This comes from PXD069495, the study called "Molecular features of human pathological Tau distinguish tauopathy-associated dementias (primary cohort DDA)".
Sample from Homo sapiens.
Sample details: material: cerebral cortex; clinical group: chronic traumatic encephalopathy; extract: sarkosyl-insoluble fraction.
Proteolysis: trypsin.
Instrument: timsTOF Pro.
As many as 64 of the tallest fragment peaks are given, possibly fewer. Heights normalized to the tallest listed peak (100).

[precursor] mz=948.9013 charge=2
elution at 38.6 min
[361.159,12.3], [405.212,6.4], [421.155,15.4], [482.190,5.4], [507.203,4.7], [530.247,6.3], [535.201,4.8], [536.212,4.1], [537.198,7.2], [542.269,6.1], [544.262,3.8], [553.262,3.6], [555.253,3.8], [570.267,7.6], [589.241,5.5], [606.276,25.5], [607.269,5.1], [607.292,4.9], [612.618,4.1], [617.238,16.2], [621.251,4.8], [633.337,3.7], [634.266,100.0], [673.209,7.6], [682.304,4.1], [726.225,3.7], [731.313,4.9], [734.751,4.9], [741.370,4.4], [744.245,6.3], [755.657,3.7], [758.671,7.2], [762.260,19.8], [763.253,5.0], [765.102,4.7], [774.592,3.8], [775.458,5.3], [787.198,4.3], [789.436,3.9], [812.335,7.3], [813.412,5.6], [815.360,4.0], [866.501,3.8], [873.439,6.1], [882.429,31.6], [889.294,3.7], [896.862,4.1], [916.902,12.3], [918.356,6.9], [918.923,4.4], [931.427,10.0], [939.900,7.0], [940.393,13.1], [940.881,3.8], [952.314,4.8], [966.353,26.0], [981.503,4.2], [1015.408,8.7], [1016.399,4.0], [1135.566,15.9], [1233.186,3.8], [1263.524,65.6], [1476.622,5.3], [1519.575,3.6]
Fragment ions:
405.212 → y3+
421.155 → b3+
507.203 → a4+
535.201 → b4+
542.269 → y4+
570.267 → b5-CH4SO+
617.238 → b5-NH3+
634.266 → b5+
731.313 → b6+
812.335 → y14++
815.360 → y7+
931.427 → b8+
939.900 → p-H2O++
940.393 → p-NH3++
966.353 → y8+
1263.524 → y11+
1476.622 → y13+
Proposed sequence: C(+71.04)VM(+15.99)NVPSLC(+47.98)GTDHTER (0.90)
Precursor error: +3.6 ppm; Matched intensity: 49%; Bond coverage: 9 of 15; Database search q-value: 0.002; From protein: Protein kinase C beta type (PRKCB, P05771); Protein positions: 143-158; Organism: Homo sapiens; Observed mass: 1895.788 Da; Stretches of unproven order: C1-V2, S7-L8, G10-D12, T14-R16